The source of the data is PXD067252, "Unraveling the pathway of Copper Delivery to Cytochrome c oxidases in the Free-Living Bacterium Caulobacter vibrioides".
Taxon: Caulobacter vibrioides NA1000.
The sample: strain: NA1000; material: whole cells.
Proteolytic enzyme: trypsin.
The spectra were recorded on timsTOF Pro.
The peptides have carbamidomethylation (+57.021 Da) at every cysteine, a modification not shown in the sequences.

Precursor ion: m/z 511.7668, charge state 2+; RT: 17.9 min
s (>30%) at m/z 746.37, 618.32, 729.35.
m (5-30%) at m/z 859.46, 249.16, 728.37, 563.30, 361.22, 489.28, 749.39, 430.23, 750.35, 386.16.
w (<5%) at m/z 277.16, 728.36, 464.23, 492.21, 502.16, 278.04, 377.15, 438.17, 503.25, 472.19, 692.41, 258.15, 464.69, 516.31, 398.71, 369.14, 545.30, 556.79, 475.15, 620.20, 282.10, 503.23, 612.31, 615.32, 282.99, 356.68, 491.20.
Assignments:
361.22: y3 +SVR
489.28: y4 +Q
618.32: y5 +E
746.37: y6 +Q
859.46: y7 +L
430.23: y7++
277.16: b2 +YL
728.37: y6-H2O
729.35: y6-NH3
249.16: a2
503.25: p-NH3++
Candidates:
#1 YLQEQSVR (prob. 99%)
Error: -0.2 ppm
Cleavages seen: 5 of 7
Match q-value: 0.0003
Precursor neutral mass: 1021.519 Da
Cleavage: one end was not made by the enzyme